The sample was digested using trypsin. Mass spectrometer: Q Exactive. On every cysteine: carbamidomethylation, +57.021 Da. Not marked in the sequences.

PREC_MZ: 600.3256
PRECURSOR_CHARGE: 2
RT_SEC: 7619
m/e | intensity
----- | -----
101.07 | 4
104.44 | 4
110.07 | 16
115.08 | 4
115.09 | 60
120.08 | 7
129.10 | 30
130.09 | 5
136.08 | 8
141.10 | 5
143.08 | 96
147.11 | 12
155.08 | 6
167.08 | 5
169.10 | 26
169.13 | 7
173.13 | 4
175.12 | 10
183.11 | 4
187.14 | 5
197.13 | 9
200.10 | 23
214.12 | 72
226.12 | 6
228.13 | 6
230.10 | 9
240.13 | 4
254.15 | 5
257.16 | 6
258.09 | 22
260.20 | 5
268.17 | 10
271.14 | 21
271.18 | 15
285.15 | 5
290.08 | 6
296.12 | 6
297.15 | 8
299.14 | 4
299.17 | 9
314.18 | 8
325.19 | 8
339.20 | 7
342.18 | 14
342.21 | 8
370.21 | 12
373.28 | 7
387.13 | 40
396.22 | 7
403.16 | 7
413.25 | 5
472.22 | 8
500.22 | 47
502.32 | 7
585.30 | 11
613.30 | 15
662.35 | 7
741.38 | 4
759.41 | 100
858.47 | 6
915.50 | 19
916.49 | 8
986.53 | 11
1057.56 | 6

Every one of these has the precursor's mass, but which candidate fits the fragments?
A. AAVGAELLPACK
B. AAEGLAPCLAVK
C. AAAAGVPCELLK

C (AAAAGVPCELLK). Series b and y, matched ions: 5 for A, 3 for B and 14 for C.

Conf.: high
Assignments:
759.41 → y6
143.08 → b2
214.12 → b3
115.09 → a2
500.22 → int. PCEL
387.13 → int. PCE
129.10 → y1-H2O
200.10 → int. AAG
258.09 → int. PC
271.14 → int. AAAG
915.50 → y8
613.30 → int. PCELL
342.18 → b5
147.11 → y1
986.53 → y9
230.10 → int. PC-CO
299.17 → int. AAGV
197.13 → int. VP
325.19 → int. AGVP
314.18 → a5
502.32 → y4
403.16 → int. CEL
169.13 → int. VP-CO
662.35 → y5
373.28 → y3
228.13 → int. AGV
858.47 → y7
1057.56 → y10
257.16 → a4
290.08 → int. CE
254.15 → int. GVP
130.09 → y1-NH3
260.20 → y2
285.15 → b4